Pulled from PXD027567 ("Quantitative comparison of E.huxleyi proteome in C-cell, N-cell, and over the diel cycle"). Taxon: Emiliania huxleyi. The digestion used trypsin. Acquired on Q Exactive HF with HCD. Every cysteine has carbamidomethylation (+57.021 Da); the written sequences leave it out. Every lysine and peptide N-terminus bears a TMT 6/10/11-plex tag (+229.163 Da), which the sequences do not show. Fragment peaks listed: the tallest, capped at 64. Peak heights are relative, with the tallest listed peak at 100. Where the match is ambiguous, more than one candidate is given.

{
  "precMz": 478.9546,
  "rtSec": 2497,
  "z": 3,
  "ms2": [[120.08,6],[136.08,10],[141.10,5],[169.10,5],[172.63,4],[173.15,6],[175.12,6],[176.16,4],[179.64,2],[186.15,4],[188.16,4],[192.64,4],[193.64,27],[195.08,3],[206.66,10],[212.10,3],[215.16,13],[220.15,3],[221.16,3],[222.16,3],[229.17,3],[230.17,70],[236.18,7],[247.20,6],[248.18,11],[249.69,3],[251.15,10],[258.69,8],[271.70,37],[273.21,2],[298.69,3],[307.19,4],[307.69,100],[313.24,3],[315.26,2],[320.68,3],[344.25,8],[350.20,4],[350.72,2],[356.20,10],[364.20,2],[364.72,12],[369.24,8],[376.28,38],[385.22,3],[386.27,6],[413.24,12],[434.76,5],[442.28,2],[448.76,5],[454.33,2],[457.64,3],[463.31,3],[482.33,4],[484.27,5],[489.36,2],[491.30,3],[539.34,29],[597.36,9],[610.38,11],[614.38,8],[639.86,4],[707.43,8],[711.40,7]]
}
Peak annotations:
ion	m/z
y1	376.28
y2	539.34
y3	610.38
y4	707.43
b1	386.27
b1^2	193.64
b3	614.38
b3^2	307.69
b4^2	364.72
b5^2	413.24
b6^2	448.76
b2-17	482.33
b3-17	597.36
b3-18^2	298.69
b4-17	711.40
b4-17^2	356.20
internal PA-28	141.10
internal PA	169.10
internal NP	212.10
imm(Y)	136.08
whole tag	230.17
Ranking:
- RIDNPAYK (high)
Modified residues: only the fixed ones
Theoretical neutral mass: 1433.8396 Da
Error: +1.6 ppm
Intensity explained: 62%
Backbone bonds with an ion: 6 of 7
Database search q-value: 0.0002
Residues the ladder does not order: I2-D3